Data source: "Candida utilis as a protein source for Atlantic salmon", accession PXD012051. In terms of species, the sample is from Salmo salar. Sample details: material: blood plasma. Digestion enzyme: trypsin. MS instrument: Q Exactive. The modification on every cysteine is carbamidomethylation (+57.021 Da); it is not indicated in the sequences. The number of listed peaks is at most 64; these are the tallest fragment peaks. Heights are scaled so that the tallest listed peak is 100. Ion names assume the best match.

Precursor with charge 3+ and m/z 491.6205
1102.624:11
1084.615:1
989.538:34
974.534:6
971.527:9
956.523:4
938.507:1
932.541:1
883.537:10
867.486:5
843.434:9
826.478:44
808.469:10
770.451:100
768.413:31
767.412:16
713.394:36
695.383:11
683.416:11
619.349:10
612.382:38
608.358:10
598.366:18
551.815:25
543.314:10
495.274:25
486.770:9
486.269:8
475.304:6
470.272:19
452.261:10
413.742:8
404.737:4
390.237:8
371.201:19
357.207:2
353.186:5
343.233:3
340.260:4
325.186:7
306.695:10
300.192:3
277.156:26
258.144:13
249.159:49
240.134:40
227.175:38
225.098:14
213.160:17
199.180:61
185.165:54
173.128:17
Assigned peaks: y(3) 371.201, y(4) 470.272, y(5) 598.366, y(6) 713.394, y(7) 826.478, y(7)^2 413.742, y(8) 989.538, y(8)^2 495.274, y(9) 1102.624, y(9)^2 551.815, y(10)^2 608.358, b(3) 258.144, y(4)-18 452.261, y(6)-18 695.383, y(7)-18 808.469, y(7)-18^2 404.737, y(8)-18 971.527, y(8)-18^2 486.269, y(9)-18 1084.615, b(3)-18 240.134, b(10)-17^2 543.314, internal-LIL 340.260, internal-ILY 390.237, y(8)-18^2 isotope 486.770
Putative peptide: GSLILYLDKVSHK (99%)
Modified residues: none
Molecular formula: C68H113N17O19
Calculated monoisotopic mass: 1471.8399 Da
Mass error: -0.1 ppm
Matched intensity: 41%
Bond coverage: 8 of 12
Precursor neutral mass: 1471.840 Da